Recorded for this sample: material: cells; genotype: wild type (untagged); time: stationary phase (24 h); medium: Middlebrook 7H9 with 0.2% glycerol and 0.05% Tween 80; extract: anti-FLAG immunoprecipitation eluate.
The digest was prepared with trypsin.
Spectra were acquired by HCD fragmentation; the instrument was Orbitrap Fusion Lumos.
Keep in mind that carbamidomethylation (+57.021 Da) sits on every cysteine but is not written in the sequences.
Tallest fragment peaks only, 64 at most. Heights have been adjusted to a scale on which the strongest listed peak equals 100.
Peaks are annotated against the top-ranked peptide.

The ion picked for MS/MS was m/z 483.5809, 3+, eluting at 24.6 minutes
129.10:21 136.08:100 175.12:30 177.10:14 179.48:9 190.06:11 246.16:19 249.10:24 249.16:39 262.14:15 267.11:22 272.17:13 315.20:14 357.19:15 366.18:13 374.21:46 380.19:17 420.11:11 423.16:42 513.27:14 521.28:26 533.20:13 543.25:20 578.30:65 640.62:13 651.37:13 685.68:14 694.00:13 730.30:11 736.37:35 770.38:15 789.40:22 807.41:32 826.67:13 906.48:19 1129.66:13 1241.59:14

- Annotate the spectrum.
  {"y1 +R": 175.12, "y2 +A": 246.16, "y3 +Q": 374.21, "y4 +F": 521.28, "y5 +G": 578.30, "y7 +GT": 736.37, "y8 +A": 807.41, "y9 +V": 906.48, "b4": 543.25, "b6(2+) +VA": 357.19, "b7 +G": 770.38, "y8-H2O": 789.40, "y10-H2O(2+)": 513.27, "a2": 249.16, "internal EH-H2O": 249.10, "internal EH": 267.11, "internal EHV": 366.18, "internal LEH": 380.19, "immonium Y": 136.08}

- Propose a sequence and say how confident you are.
  YLEHVAGTGFQAR - very strong

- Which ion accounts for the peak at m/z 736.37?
  Peak at m/z 736.37, assigned y7: the last 7 residues (GTGFQAR), charge 1+.

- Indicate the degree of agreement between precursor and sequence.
  The calculated m/z equals 483.5809; accordingly, the error equals 0.0 ppm.